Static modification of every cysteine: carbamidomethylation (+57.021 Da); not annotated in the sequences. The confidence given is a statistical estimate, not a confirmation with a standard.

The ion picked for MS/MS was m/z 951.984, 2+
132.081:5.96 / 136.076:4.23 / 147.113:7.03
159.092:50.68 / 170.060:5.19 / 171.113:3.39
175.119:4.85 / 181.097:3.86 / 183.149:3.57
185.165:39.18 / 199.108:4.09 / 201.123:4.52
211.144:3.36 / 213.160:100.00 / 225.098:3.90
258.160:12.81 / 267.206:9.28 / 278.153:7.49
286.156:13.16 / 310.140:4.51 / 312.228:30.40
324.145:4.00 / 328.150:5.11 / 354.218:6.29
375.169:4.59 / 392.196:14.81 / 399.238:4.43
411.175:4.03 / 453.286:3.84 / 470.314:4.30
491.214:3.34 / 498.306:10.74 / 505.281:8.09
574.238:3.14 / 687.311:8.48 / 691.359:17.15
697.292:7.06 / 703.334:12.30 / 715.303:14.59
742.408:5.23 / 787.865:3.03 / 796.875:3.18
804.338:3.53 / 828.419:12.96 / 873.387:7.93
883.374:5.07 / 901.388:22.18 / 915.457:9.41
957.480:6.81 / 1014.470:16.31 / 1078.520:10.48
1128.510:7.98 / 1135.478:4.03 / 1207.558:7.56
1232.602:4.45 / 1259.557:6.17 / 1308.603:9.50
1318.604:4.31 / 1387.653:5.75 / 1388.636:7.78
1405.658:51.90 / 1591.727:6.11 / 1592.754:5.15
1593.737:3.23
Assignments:
- 147.113: y1
- 278.153: y2
- 392.196: y3
- 505.281: y4
- 691.359: y5
- 828.419: y6
- 915.457: y7
- 1078.520: y8
- 1207.558: y9
- 1308.603: y10
- 1405.658: y11
- 703.334: y11++
- 1591.727: y12
- 213.160: b2
- 312.228: b3
- 498.306: b4
- 375.169: y3-NH3
- 1387.653: y11-H2O
- 1388.636: y11-NH3
- 787.865: y12-NH3++
- 185.165: a2
- 470.314: a4
- 171.113: internal PT-CO
- 181.097: internal PT-H2O
- 199.108: internal PT
- 225.098: internal SH
- 258.160: internal VW-CO
- 286.156: internal VW
- 310.140: internal PTE-H2O
- 324.145: internal HW
- 328.150: internal PTE
- 399.238: internal LVW
- 411.175: internal SHW
- 491.214: internal PTEY
- 574.238: internal YSHW
- 715.303: internal PTEYSH
- 136.076: immonium Y
- 159.092: immonium W
Best match: VLVWPTEYSHWINMK (confidence 99%)
Elemental formula: C91H131N21O22S
Monoisotopic mass: 1901.9498 Da
Matched intensity: 76%
Bond coverage: 13 of 14
Observed mass: 1901.953 Da
Order not shown by the fragments: V1-L2

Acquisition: Sample organism: Homo sapiens. The sample: material: colon mucosa biopsy (sigmoid); clinical group: healthy control; method: nanoLC C18, Q Exactive Plus, positive DDA, label-free. Proteins were digested with trypsin. Fragmentation method: HCD.